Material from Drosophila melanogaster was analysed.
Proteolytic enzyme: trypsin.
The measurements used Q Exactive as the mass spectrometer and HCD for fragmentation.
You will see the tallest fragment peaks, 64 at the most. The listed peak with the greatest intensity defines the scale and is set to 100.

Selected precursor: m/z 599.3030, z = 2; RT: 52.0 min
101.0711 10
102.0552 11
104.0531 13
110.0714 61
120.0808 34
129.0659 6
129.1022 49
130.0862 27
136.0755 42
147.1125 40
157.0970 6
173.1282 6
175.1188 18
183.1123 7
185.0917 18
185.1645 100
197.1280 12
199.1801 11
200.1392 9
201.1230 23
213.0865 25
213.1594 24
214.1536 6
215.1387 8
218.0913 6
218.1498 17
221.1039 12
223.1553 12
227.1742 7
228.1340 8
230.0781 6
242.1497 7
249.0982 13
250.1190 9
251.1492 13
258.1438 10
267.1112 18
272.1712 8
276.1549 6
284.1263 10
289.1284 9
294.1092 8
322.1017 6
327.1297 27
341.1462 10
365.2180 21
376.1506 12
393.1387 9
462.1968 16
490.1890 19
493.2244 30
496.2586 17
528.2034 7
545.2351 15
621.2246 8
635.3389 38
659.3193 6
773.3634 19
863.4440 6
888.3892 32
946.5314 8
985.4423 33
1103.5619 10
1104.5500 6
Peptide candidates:
#1 IVPDNYMFAK (confidence 99%)
PTMs: none | Calculated mass: 1196.5900 Da | Matched intensity: 59% | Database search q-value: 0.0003 | Taxon: Drosophila melanogaster
Fragment annotation:
147.1125 → y1 +K
218.1498 → y2 +A
365.2180 → y3 +F
496.2586 → y4 +M
659.3193 → y5 +Y
773.3634 → y6 +N
888.3892 → y7 +D
985.4423 → y8 +P
493.2244 → y8^2+
213.1594 → b2 +IV
129.1022 → y1-H2O
130.0862 → y1-NH3
200.1392 → y2-H2O
201.1230 → y2-NH3
185.1645 → a2
185.0917 → PD-CO internal
197.1280 → VP internal
213.0865 → PD internal
230.0781 → DN internal
327.1297 → PDN internal
393.1387 → DNY internal
490.1890 → PDNY internal
104.0531 → immonium M
120.0808 → immonium F
136.0755 → immonium Y